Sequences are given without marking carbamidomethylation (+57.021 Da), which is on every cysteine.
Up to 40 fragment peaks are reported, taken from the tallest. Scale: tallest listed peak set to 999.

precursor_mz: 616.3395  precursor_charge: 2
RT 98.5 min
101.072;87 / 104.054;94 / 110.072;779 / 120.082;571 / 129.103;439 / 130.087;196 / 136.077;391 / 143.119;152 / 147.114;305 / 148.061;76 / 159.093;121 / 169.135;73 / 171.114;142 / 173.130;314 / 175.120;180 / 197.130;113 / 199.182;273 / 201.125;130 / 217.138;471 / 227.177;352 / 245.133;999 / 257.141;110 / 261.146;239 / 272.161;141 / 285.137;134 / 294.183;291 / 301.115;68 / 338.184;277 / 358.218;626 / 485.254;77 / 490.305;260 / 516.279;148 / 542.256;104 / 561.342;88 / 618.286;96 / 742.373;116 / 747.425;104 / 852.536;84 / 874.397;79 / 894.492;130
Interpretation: TVHFWAPVFK
Certainty: 99%
Elemental formula: C63H86N14O12
Error: +7.7 ppm
Bond coverage: 7 of 9
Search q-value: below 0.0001
From protein: Mitochondrial pyruvate carrier (CAALFM_CR08610WA, Q5A328)
Protein's organism: Candida albicans
Residues whose order the peaks leave open: T1-V2, P7-V8
Annotated peaks: 110.072 [immonium H] | 120.082 [immonium F] | 129.103 [y1-H2O] | 130.087 [y1-NH3] | 147.114 [y1] | 159.093 [immonium W] | 169.135 [int(PV-CO)] | 173.130 [a2] | 197.130 [int(PV)] | 201.125 [b2] | 257.141 [int(HF-CO)] | 285.137 [int(HF)] | 294.183 [y2] | 338.184 [b3] | 485.254 [b4] | 490.305 [y4] | 516.279 [y8 2+] | 542.256 [int(HFWA)] | 561.342 [y5] | 742.373 [b6] | 747.425 [y6] | 894.492 [y7]

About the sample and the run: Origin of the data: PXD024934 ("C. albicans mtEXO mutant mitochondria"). The origin of the sample is Candida albicans. Sample conditions: material: isolated mitochondria; extract: FASP trypsin digest. Proteins were digested with trypsin. These are HCD spectra acquired on LTQ Orbitrap Elite.